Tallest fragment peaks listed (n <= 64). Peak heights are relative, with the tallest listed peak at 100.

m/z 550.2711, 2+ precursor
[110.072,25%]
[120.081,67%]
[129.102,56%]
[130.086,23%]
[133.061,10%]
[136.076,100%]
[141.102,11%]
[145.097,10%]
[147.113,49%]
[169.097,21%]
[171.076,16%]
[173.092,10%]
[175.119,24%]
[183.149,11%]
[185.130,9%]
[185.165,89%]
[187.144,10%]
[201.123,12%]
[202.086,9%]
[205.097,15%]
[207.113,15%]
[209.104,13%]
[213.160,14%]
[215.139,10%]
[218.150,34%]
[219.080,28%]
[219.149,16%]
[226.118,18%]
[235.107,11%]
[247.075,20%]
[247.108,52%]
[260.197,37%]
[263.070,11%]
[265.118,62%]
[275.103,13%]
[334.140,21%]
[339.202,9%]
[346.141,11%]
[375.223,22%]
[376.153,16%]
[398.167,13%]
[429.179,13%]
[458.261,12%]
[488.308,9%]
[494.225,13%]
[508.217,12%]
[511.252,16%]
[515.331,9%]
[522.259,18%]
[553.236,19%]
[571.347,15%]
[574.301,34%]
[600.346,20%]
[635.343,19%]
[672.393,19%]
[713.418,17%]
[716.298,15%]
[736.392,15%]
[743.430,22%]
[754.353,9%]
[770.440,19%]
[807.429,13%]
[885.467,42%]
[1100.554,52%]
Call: EYATLM[+15.9949]DIK
Estimated confidence: 99%
Elemental formula: C48H78N10O17S | Intensity explained: 36% | Backbone bonds with an ion: 7 of 8 | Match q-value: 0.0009 | Stretches of unproven order: E1-Y2
Peak annotations: y(1)-H2O (129.102), y(1)-NH3 (130.086), Imm-Y (136.076), y(1) (147.113), y(2) (260.197), a(2) (265.118), b(2)-H2O (275.103), b(3)-H2O (346.141), y(3) (375.223), LM[+15.9949]D internal (376.153), y(4)-CH4SO (458.261), y(4) (522.259), y(5)-CH4SO (571.347), y(5) (635.343), y(6)-CH4SO (672.393), y(6) (736.392), y(7)-CH4SO (743.430), y(7) (807.429)

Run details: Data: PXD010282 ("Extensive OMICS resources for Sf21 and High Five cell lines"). Species in the dataset: Spodoptera frugiperda and Trichoplusia ni. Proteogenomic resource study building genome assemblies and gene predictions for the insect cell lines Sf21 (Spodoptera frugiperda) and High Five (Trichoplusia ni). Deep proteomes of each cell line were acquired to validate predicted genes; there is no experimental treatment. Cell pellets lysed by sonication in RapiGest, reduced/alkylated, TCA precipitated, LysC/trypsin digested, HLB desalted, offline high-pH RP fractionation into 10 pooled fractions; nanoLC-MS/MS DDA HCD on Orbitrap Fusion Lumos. enzyme=trypsin. Charge deconvolution was applied to those fragments whose charge was readable.